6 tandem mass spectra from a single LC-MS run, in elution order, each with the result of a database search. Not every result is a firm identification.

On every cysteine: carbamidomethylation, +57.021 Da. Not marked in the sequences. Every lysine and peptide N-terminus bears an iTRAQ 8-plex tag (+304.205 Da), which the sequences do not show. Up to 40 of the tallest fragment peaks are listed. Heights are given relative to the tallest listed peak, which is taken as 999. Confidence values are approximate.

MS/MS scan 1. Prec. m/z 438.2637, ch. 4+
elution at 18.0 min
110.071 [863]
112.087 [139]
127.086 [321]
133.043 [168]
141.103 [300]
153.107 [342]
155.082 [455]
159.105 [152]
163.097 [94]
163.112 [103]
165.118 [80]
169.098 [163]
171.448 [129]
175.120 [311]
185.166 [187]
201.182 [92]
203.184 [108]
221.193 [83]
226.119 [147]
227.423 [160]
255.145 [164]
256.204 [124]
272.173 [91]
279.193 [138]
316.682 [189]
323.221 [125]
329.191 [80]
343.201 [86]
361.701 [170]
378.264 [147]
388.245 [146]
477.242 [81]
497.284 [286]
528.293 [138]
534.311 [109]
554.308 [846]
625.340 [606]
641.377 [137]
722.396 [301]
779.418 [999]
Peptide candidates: no confident match

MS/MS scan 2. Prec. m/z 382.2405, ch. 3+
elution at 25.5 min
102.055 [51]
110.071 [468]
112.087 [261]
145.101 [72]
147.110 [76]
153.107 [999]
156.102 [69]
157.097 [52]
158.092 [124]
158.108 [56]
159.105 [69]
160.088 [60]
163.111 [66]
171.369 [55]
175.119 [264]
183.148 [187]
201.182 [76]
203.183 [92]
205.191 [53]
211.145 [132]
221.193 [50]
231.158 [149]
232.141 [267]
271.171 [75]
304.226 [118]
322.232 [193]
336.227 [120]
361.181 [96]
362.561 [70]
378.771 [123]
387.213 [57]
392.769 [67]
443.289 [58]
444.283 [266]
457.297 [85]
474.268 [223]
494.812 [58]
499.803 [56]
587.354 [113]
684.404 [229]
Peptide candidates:
1) RPLLEGR (confidence 0.95)
What each peak is: 102.055 -> E immonium; 112.087 -> R-NH3 immonium; 158.092 -> y(1)-NH3; 175.119 -> y(1); 231.158 -> b(1)(2+); 232.141 -> y(2); 271.171 -> b(2)-NH3(2+); 336.227 -> b(3)(2+); 361.181 -> y(3); 392.769 -> b(4)(2+); 457.297 -> b(5)(2+); 474.268 -> y(4); 587.354 -> y(5); 684.404 -> y(6)

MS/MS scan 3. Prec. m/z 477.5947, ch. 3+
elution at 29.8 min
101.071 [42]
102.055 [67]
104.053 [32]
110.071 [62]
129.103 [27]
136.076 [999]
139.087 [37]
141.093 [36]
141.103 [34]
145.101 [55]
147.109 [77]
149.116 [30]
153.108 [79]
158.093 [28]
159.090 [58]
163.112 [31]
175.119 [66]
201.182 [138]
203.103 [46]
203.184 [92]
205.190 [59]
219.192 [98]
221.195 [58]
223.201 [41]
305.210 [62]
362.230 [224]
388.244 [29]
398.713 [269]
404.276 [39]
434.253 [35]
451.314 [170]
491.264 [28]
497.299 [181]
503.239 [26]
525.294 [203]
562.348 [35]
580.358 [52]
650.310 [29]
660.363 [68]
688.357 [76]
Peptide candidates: no confident match

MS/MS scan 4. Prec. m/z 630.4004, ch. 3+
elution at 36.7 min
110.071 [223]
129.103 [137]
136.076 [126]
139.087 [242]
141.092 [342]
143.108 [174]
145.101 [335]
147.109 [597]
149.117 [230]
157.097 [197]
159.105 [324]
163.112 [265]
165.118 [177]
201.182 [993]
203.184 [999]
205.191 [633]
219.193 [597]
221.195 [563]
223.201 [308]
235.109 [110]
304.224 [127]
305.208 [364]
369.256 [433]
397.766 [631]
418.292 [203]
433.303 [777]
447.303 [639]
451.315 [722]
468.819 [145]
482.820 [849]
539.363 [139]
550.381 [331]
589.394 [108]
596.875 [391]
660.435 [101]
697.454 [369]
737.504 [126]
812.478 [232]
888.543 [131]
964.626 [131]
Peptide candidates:
1) KIARDVFK (confidence 0.45)
2) KLNMPFVK (confidence 0.05)
3) none of these (confidence 0.50)
What each peak is (first sequence): 305.208 -> cleaved tag; 369.256 -> b(1)(2+); 433.303 -> y(1)-H2O; 451.315 -> y(1); 539.363 -> b(4)(2+); 596.875 -> b(5)(2+); 697.454 -> y(3); 737.504 -> b(1); 812.478 -> y(4)

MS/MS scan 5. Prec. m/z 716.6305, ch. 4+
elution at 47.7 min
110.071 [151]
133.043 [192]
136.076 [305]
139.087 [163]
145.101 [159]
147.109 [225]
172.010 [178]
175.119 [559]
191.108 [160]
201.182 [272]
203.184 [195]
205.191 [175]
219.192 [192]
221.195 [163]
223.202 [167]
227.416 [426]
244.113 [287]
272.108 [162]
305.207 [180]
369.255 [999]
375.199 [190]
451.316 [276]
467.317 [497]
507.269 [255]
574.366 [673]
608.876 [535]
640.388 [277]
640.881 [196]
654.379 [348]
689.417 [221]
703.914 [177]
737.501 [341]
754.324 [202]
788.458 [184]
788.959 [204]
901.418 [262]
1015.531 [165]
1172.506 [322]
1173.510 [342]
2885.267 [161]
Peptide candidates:
1) KPVVDCVISVPCFYTDAER (confidence 0.95)
What each peak is: 133.043 -> C(cam) immonium; 136.076 -> Y immonium; 175.119 -> y(1); 369.255 -> b(1)(2+); 375.199 -> y(3); 467.317 -> b(3)(2+); 574.366 -> b(5)(2+); 654.379 -> b(6)(2+); 703.914 -> b(7)(2+); 737.501 -> b(1); 754.324 -> y(6); 901.418 -> y(7)

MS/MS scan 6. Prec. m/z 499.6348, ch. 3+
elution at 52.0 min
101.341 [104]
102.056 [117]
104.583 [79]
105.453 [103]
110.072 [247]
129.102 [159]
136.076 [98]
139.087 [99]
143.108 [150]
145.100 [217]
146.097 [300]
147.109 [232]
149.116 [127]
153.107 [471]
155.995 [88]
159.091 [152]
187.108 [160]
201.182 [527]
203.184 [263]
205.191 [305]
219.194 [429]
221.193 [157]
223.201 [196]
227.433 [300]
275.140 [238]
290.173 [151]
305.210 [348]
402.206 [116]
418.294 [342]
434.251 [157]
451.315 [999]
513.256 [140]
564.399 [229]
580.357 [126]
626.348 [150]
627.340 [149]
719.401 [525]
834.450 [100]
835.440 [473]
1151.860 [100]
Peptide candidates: none found

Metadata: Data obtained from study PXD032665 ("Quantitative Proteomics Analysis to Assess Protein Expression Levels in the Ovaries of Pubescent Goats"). Derived from Capra hircus. Sample details: strain: Anhui white goat; material: ovary; itraq mix: prepubertal and pubertal ovaries. Enzyme: trypsin. The measurements were made on Q Exactive HF.